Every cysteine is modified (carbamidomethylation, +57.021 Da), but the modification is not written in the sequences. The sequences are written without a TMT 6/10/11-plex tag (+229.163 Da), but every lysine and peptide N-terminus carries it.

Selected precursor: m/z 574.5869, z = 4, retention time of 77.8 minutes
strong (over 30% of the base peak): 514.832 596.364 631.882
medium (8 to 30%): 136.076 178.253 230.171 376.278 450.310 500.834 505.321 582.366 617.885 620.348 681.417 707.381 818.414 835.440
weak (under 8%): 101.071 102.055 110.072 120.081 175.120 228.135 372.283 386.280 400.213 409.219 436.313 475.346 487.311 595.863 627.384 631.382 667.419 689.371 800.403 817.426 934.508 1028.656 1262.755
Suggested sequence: KLAQEYAVVQSDEK
Assignment confidence: 99%
Elemental formula: C94[13C]12H174N21[15N]3O31
Monoisotopic mass: 2294.3090 Da
Share of listed intensity explained: 84%
Protein: ATP-dependent endonuclease of the OLD family-like protein (Dhaf_4449, B8FVQ2)
Location: 544-557
Organism: Desulfitobacterium hafniense
Precursor neutral mass: 2294.318 Da
Interpreted peaks: b7^2+ = 631.882, b6^2+ = 596.364, b5^2+ = 514.832, y4 = 707.381, b8^2+ = 681.417, y2 = 505.321, y1 = 376.278, tag ion = 230.171, y3 = 620.348, immonium Y = 136.076, b4^2+ = 450.310, y5 = 835.440, y5-17 = 818.414, y2-18 = 487.311, b7 = 1262.755, y5-18^2+ = 409.219, b3^2+ = 386.280, immonium Q = 101.071, y5-18 = 817.426, y4-18 = 689.371, b5 = 1028.656, int(VQ) = 228.135, immonium E = 102.055, y6 = 934.508

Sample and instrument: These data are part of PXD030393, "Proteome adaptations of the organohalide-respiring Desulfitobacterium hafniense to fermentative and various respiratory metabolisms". Derived from Desulfitobacterium hafniense DCB-2. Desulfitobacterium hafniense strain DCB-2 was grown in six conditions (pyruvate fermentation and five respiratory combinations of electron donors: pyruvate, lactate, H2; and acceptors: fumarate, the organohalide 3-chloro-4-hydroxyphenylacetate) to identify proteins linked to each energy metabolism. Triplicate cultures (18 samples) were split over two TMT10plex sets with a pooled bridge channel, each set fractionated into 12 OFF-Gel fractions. Sample conditions: strain: DCB-2; material: cells; extract: OFF-Gel peptide fraction; fraction: 03. Proteins were cut into peptides with trypsin. Spectra from Orbitrap Fusion Lumos, fragmentation method HCD.